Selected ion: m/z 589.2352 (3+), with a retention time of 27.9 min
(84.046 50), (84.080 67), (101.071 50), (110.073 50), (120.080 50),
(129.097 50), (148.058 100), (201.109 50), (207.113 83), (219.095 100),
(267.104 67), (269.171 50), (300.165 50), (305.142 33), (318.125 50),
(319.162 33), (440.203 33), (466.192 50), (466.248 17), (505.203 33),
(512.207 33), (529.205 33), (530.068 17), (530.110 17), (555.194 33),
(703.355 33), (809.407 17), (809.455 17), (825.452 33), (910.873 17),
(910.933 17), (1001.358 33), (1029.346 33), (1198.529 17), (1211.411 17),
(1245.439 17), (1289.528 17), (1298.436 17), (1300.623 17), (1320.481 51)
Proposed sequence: AQHEC(cam)GC(cam)GESFGVQAE, probable, 90%
Modified residues: carbamidomethylation on C5 and carbamidomethylation on C7 | Chemical formula: C70H104N22O28S2 | Precursor error: +0.3 ppm | Share of listed intensity explained: 40% | Measured neutral mass: 1764.684 Da
What each peak is:
(84.046 50) [immonium E-H2O], (84.080 67) [n/a], (101.071 50) [immonium Q], (110.073 50) [immonium H], (120.080 50) [immonium F],
(129.097 50) [n/a], (148.058 100) [y1], (201.109 50) [n/a], (207.113 83) [n/a], (219.095 100) [y2],
(267.104 67) [n/a], (269.171 50) [n/a], (300.165 50) [n/a], (305.142 33) [n/a], (318.125 50) [n/a],
(319.162 33) [n/a], (440.203 33) [n/a], (466.192 50) [b4], (466.248 17) [n/a], (505.203 33) [n/a],
(512.207 33) [n/a], (529.205 33) [n/a], (530.068 17) [n/a], (530.110 17) [n/a], (555.194 33) [internal QHEC(cam)],
(703.355 33) [n/a], (809.407 17) [n/a], (809.455 17) [n/a], (825.452 33) [n/a], (910.873 17) [n/a],
(910.933 17) [n/a], (1001.358 33) [a9], (1029.346 33) [b9], (1198.529 17) [n/a], (1211.411 17) [n/a],
(1245.439 17) [b11-H2O], (1289.528 17) [n/a], (1298.436 17) [n/a], (1300.623 17) [n/a], (1320.481 51) [b12]

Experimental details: The enzyme used for digestion was trypsin.